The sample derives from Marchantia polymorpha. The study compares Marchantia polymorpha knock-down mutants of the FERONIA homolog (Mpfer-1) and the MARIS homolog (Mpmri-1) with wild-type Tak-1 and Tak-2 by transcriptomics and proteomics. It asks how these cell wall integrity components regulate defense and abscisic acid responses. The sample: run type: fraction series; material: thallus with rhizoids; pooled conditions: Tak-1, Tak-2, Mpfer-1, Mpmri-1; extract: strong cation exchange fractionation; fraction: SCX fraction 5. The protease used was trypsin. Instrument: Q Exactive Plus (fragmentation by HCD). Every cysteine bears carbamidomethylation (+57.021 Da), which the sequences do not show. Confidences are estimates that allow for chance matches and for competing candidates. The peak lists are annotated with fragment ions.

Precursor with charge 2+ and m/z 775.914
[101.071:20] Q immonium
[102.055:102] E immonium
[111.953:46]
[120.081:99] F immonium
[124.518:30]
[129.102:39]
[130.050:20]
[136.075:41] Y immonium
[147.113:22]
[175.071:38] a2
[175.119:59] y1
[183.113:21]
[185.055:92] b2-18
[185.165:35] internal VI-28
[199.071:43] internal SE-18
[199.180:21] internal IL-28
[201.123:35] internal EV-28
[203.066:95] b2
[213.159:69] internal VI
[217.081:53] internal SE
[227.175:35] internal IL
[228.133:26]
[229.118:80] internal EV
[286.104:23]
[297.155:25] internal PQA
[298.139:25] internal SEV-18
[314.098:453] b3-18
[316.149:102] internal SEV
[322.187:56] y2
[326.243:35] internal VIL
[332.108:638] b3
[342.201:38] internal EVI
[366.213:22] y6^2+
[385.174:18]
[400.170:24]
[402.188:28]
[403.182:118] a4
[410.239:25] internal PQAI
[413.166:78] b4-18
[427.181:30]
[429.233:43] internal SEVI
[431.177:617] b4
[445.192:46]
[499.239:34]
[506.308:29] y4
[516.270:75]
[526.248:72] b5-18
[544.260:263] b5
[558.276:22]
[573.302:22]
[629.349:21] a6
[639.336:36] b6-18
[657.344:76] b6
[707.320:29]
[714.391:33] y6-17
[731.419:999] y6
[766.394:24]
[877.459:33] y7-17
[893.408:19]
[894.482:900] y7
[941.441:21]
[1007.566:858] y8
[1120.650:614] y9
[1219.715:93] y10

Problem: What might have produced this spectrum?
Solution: DSEVILYPQAIFR
Confidence: confident